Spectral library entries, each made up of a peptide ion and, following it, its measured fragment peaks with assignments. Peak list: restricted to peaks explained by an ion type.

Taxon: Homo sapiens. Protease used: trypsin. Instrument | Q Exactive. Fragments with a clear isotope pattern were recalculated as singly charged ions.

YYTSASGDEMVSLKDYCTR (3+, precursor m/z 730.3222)
[136.076,100.00] = immonium Y,
[299.140,58.59] = a2,
[985.479,45.87] = y8,
[1084.549,24.89] = y9,
[1603.715,22.89] = y14,
[542.239,18.35] = y4,
[1215.590,16.60] = y10,
[785.364,16.06] = y6,
[657.269,15.72] = y5,
[327.136,12.89] = b2,
[1674.751,11.76] = y15,
[1761.789,11.29] = y16,
[898.448,10.61] = y7,
[1862.829,9.58] = y17,
[171.077,6.93] = int TS-18,
[1344.626,6.06] = y11,
[175.120,5.57] = y1,
[260.089,4.12] = int SGD,
[1516.670,3.78] = y13,
[245.077,3.76] = int DE,
[968.458,3.62] = y8-17,
[102.056,3.52] = immonium E,
[131.082,3.45] = int SA-28,
[265.118,3.43] = int YT,
[428.184,3.32] = b3,
[389.132,3.27] = int SGDE,
[379.178,3.02] = y3,
[104.054,3.02] = immonium M,
[410.172,2.94] = b3-18,
[159.077,2.90] = int SA,
[158.093,2.89] = y1-17,
[189.088,2.77] = int TS,
[161.093,2.68] = int TS-28,
[542.780,2.61] = y9^2,
[302.100,2.55] = int GDE,
[141.066,1.99] = int SA-18
How sure: high

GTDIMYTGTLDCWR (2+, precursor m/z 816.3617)
[1114.497,100.00] = y9,
[951.433,74.06] = y8,
[1245.538,71.13] = y10,
[850.389,59.18] = y7,
[256.093,46.25] = b3-18,
[464.208,46.08] = y3,
[274.103,45.11] = b3,
[136.076,39.70] = immonium Y,
[359.192,34.73] = a4,
[175.119,33.87] = y1,
[141.066,25.71] = b2-18,
[104.053,21.47] = immonium M,
[159.092,12.84] = immonium W,
[387.187,12.50] = b4,
[579.236,10.03] = y4,
[159.077,9.83] = b2,
[158.093,9.73] = y1-17
How sure: high

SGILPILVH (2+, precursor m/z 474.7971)
[324.229,100.00] = int ILP,
[578.367,98.83] = y5,
[156.077,93.07] = y1,
[258.146,84.38] = b3,
[211.145,57.76] = int LP,
[255.146,44.29] = y2,
[423.298,34.38] = int PILV,
[183.150,33.62] = int LP-28,
[368.231,33.47] = y3,
[110.072,16.78] = immonium H,
[691.451,15.69] = y6,
[437.314,13.02] = int ILPI,
[230.150,12.13] = a3,
[145.061,12.12] = b2,
[199.181,9.97] = int IL-28,
[481.316,7.51] = y4,
[237.135,6.96] = y2-18,
[227.176,3.92] = int IL,
[117.067,3.46] = a2
How sure: high

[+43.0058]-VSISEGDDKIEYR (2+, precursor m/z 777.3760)
[1211.557,100.00] = y10,
[995.489,31.32] = y8,
[230.114,28.76] = b2,
[338.182,28.44] = y2,
[115.087,26.44] = a1,
[173.129,25.39] = int SI-28,
[708.404,22.69] = y5,
[823.426,21.98] = y6,
[175.119,21.73] = y1,
[1124.511,21.24] = y9,
[136.076,20.67] = immonium Y,
[143.082,18.27] = b1,
[606.284,17.31] = y10^2,
[212.103,17.20] = b2-18,
[201.124,15.11] = int SI,
[467.224,12.70] = y3,
[1411.678,11.96] = y12,
[325.188,8.16] = b3-18,
[217.082,6.22] = int SE,
[343.198,5.63] = b3,
[562.768,4.69] = y9^2,
[938.453,4.57] = y7,
[553.768,4.17] = y9-18^2
How sure: fairly high